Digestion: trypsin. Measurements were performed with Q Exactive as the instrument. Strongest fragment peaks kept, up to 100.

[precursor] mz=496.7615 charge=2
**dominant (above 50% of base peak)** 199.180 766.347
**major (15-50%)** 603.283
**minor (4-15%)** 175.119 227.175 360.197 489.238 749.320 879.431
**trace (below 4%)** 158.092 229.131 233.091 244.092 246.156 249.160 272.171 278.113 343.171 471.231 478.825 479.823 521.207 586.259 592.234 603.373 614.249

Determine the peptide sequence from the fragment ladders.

Precursor m/z 496.7615, charge 2+, neutral mass 991.508 Da.

Reading the y ions from the C-terminus, with water plus a proton (19.018) as the start:
y1 175.119: +156.101 = R
y2 246.156: +71.037 = A
y3 360.197: +114.041 = N
y4 489.238: +129.041 = E
y5 603.283: +114.045 = N
y6 766.347: +163.064 = Y
y7 879.431: +113.084 = L/I
Delta mass, final y ion to intact peptide (MH+): 113.08 = L/I

The matched sequence, IIYNENAR, has a theoretical mass of 991.509 Da. The steps do not tell L from I, so the letters chosen there are not shown by the ladders.

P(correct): 99%
Assigned peaks: 158.092 y1-NH3+ | 175.119 y1+ | 199.180 a2+ | 227.175 b2+ | 229.131 y2-NH3+ | 244.092 NE internal | 246.156 y2+ | 278.113 YN internal | 343.171 y3-NH3+ | 360.197 y3+ | 471.231 y4-H2O+ | 489.238 y4+ | 586.259 y5-NH3+ | 603.283 y5+ | 749.320 y6-NH3+ | 766.347 y6+ | 879.431 y7+